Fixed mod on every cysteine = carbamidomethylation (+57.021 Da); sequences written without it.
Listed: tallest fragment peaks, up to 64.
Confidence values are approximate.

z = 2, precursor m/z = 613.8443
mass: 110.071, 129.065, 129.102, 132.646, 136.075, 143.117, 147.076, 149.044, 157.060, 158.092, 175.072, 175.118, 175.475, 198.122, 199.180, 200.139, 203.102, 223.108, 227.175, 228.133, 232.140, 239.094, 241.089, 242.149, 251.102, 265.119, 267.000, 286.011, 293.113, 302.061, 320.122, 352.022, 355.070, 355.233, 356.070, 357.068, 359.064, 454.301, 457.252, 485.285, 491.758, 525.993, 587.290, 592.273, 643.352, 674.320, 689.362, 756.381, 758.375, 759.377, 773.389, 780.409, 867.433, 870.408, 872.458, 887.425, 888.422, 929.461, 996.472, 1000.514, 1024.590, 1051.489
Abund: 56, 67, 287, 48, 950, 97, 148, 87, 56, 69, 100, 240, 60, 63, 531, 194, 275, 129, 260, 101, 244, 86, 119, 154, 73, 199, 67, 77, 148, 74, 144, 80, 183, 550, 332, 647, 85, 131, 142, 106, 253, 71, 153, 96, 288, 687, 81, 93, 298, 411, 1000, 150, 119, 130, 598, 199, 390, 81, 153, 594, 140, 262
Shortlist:
#1 IIQVVSNRNPS | 99%
Modified residues: none | Formula: C52H91N17O17 | Calculated monoisotopic mass: 1225.6779 Da | Precursor mass error: -3.1 ppm | Intensity explained: 39% | Backbone bonds with an ion: 6 of 10 | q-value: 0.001 | Observed mass: 1225.674 Da | Termini: one end was not made by the enzyme
Annotated peaks:
a2: 199.180
y2: 203.102
b2: 227.175
b3: 355.233
b4: 454.301
internal VSNR: 457.252
y9-H2O++: 491.758
y5: 587.290
y6: 674.320
y7: 773.389
y8: 872.458
y9: 1000.514
b9: 1024.590

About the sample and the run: Biological source: Arabidopsis thaliana. Sample details: genotype: PRR9:PRR9-GFP transgenic; material: seedlings; treatment: blue light 40 µmol m-2 s-1; time: 5 h blue light from ZT0 (ZT5); medium: MS medium with 3% sucrose; extract: GFP-Trap immunoprecipitation of PRR9-GFP, on-bead trypsin digest. Enzymatic digestion was performed using trypsin. How were the spectra acquired? On Orbitrap Fusion Lumos, using HCD.